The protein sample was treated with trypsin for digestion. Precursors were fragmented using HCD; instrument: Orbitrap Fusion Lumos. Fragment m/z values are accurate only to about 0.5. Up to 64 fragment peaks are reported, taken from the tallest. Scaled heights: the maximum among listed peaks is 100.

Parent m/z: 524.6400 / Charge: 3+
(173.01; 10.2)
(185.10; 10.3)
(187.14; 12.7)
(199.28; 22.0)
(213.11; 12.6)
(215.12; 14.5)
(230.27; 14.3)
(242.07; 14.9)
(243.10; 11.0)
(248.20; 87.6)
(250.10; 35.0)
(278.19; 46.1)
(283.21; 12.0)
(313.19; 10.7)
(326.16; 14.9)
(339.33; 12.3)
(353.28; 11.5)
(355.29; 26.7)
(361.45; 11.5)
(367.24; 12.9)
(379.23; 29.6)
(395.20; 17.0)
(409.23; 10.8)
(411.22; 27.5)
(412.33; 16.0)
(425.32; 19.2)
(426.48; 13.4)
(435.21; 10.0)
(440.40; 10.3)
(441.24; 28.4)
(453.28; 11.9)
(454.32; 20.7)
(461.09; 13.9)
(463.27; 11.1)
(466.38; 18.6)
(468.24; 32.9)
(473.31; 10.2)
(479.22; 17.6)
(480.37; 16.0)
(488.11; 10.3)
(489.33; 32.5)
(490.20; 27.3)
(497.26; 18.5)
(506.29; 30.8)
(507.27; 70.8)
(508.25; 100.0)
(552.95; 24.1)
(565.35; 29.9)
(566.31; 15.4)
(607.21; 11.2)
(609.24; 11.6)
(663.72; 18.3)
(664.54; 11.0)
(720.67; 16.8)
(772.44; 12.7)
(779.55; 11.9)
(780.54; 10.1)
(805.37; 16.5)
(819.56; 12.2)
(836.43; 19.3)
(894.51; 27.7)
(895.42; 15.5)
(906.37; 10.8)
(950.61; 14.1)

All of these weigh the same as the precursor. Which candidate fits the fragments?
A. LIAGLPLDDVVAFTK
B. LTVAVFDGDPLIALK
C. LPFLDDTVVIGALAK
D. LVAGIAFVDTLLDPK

LIAGLPLDDVVAFTK, choice A. Matched b and y fragment ions: 12 for A, 1 for B, 1 for C and 2 for D.

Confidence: confident
Peaks accounted for: y2+ at 248.20, y3+ at 395.20, y4+ at 466.38, y7+ at 779.55, y8+ at 894.51, y10++ at 552.95, b4+ at 355.29, b5+ at 468.24, y5++ or b6++ at 283.21, y5+ or b6+ at 565.35, y8+ 13C at 895.42